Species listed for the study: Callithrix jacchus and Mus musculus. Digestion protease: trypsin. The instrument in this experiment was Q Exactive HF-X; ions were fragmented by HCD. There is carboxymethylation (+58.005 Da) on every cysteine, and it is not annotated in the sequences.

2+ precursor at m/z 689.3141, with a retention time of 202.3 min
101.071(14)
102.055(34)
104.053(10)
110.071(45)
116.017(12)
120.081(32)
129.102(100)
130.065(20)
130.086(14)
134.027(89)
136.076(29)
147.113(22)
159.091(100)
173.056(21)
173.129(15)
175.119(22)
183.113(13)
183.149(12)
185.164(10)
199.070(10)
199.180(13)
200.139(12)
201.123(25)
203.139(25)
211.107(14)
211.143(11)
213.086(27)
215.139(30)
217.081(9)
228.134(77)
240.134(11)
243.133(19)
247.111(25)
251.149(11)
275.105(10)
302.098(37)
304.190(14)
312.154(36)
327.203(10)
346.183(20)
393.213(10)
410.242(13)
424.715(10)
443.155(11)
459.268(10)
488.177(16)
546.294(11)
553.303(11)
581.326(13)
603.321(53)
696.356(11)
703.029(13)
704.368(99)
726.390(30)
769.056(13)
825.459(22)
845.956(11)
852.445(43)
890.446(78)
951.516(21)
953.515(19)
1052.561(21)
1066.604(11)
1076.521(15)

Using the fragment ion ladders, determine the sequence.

The precursor at m/z 689.3141, charge 2+, has a neutral mass of 1376.614 Da.

Start at 19.018 (water plus a proton) and follow the y series from the C-terminus:
y1 175.119: +156.101 = R
y3 346.183: +171.064 = possibly G + N (order not shown)
y4 459.268: +113.085 = L/I
y5 546.294: +87.026 = S
y6 603.321: +57.027 = G
y7 704.368: +101.047 = T
y8 890.446: +186.078 = W
y9 1076.521: +186.075 = W
Beyond the last y ion, up to the whole peptide (MH+): 301.10 = possibly D + W (order not shown)

b series from the N-terminal end, starting value H+ (1.007):
b2 173.056: +172.049 = possibly D + G (order not shown)
b3 302.098: +129.042 = E
b4 488.177: +186.079 = W

The steps fix [172.049]EWWTGSL[171.064]R, where a mass stands for residues that they leave open. L stands for leucine or isoleucine, which have the same mass.

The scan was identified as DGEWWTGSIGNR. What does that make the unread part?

- DG: calculated 172.048, observed 172.049
- GN: calculated 171.064, observed 171.064
Peptide mass: 1376.611 Da (calculated).

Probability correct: 99%
Peak annotations:
159.09 W immonium
704.37 y7
890.45 y8
603.32 y6
302.10 b3
102.06 E immonium
175.12 y1
173.06 b2
346.18 y3
488.18 b4
1076.52 y9
546.29 y5
459.27 y4